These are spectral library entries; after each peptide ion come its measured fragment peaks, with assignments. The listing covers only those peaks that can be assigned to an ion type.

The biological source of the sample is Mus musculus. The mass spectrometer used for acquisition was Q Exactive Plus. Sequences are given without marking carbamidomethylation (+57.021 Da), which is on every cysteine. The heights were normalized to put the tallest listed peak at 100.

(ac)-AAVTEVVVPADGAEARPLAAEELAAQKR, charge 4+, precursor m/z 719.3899
1032.544 / 100 = y(20) 2+
688.698 / 74 = y(20) 3+
284.159 / 24 = b(3)
496.239 / 23 = b(5)-H2O
367.196 / 19 = b(4)-H2O
948.497 / 19 = y(18) 2+
721.720 / 18 = y(21) 3+
890.984 / 17 = y(17) 2+
1082.077 / 15 = y(21) 2+
330.165 / 15 = VTE internal
984.016 / 15 = y(19) 2+
429.233 / 14 = VTEV internal
256.165 / 13 = a(3)
199.143 / 13 = VV internal
231.097 / 11 = TE internal
385.207 / 11 = b(4)
613.318 / 9 = b(6)
1131.610 / 9 = y(22) 2+
514.250 / 8 = b(5)
762.435 / 6 = y(14) 2+
328.186 / 6 = EVV internal
201.123 / 5 = VT internal
573.346 / 5 = y(5)
826.956 / 4 = y(15) 2+
254.149 / 4 = AVT-H2O internal
229.118 / 4 = EV internal
284.123 / 4 = PAD internal
1024.037 / 3 = y(20)-NH3 2+
312.154 / 3 = VTE-H2O internal
712.386 / 3 = b(7)
686.429 / 3 = y(6)
502.308 / 3 = y(4)
815.472 / 3 = y(7)
1181.149 / 3 = y(23) 2+
203.102 / 3 = TE-CO internal
298.212 / 3 = VVV internal
862.474 / 2 = y(16) 2+
272.159 / 2 = AVT internal
310.175 / 2 = EVV-H2O internal
1296.729 / 2 = y(12)
594.326 / 2 = y(17) 3+
1023.542 / 2 = y(20)-H2O 2+
383.190 / 1 = VPAD internal
427.254 / 1 = EVVV internal
944.517 / 1 = y(8)
632.669 / 1 = y(18) 3+
595.303 / 1 = b(6)-H2O
343.719 / 1 = y(6) 2+
1015.550 / 1 = y(9)
Posterior probability: 99%

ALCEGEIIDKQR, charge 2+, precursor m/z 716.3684
624.306 / 100 = y(10) 2+
958.529 / 95 = y(8)
133.043 / 62 = Imm-C(cam)
1087.574 / 60 = y(9)
157.133 / 58 = a(2)
659.382 / 51 = y(5)
1247.604 / 47 = y(10)
431.272 / 45 = y(3)
772.470 / 43 = y(6)
546.298 / 31 = y(4)
345.159 / 29 = b(3)
158.092 / 29 = y(1)-NH3
185.128 / 27 = b(2)
290.080 / 27 = CE internal
175.119 / 23 = y(1)
680.847 / 21 = y(11) 2+
707.359 / 17 = precursor-H2O 2+
901.514 / 16 = y(7)
102.055 / 14 = Imm-E
262.085 / 14 = CE-CO internal
303.178 / 13 = y(2)
615.796 / 13 = y(10)-NH3 2+
347.101 / 12 = CEG internal
476.143 / 11 = CEGE internal
101.071 / 11 = Imm-Q
479.769 / 9 = y(8) 2+
660.263 / 9 = b(6)
187.071 / 9 = EG internal
615.305 / 8 = y(10)-H2O 2+
Posterior probability: 99%

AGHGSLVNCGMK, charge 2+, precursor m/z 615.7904
110.071 / 100 = Imm-H
965.452 / 98 = y(9)
551.759 / 93 = y(10) 2+
266.124 / 56 = b(3)
606.783 / 33 = precursor-H2O 2+
908.431 / 30 = y(8)
147.113 / 28 = y(1)
129.102 / 26 = y(1)-H2O
609.247 / 26 = y(5)
195.087 / 26 = GH internal
708.315 / 22 = y(6)
248.114 / 20 = b(3)-H2O
323.145 / 19 = b(4)
580.270 / 17 = y(11) 2+
821.400 / 15 = y(7)
130.086 / 13 = y(1)-NH3
335.175 / 12 = y(3)
104.053 / 12 = Imm-M
523.259 / 10 = b(6)
410.177 / 10 = b(5)
953.422 / 10 = b(10)
622.330 / 9 = b(7)
238.129 / 8 = a(3)
278.152 / 8 = y(2)
543.250 / 8 = y(10)-NH3 2+
505.253 / 7 = b(6)-H2O
736.375 / 5 = b(8)
167.092 / 5 = GH-CO internal
1084.467 / 5 = b(11)
295.151 / 5 = a(4)
392.165 / 5 = b(5)-H2O
948.426 / 5 = y(9)-NH3
86.097 / 5 = Imm-L/I
592.223 / 4 = y(5)-NH3
495.266 / 4 = a(6)
594.330 / 3 = a(7)
282.116 / 3 = HGS internal
275.078 / 3 = NC internal
201.121 / 3 = SL internal
Posterior probability: 99%